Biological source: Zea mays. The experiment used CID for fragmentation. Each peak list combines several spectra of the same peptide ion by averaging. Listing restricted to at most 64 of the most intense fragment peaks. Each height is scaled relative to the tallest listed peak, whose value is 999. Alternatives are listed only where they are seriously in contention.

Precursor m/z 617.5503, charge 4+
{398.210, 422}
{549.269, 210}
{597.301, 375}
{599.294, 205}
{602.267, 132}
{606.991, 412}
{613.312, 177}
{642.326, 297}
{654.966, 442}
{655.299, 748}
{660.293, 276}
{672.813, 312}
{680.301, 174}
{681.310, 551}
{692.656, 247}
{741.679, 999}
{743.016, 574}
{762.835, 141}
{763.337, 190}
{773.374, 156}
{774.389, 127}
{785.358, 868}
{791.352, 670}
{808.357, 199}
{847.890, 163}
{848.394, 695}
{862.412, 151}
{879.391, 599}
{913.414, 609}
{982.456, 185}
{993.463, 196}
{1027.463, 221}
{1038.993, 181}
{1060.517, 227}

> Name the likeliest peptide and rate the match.
LMFIHMLGYPTHFAQMEC[Carbamidomethyl]LK [very strong, 99%]

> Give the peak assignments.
[(398.210, "int(FIH)"), (549.269, "y4+"), (642.326, "b5+"), (654.966, "y16+++"), (655.299, "y16+++ iso1"), (680.301, "y5+"), (681.310, "y11++"), (692.656, "y17+++"), (741.679, "y18+++"), (762.835, "y12++"), (763.337, "y12++ iso1"), (773.374, "b6+"), (774.389, "b6+ iso1"), (785.358, "y19+++"), (791.352, "y13++"), (808.357, "y6+"), (847.890, "y14++"), (879.391, "y7+"), (913.414, "y15++")]

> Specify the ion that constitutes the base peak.
The signal at m/z 741.679 is annotated y18+++: the last 18 residues (FIHMLGYPTHFAQMECLK), charge 3+.

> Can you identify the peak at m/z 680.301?
Peak m/z 680.301 -> y5+: the last 5 residues (MECLK), charge 1+.

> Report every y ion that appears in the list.
y4, y5, y6, y7, y11, y12, y13, y14, y15, y16, y17, y18 and y19.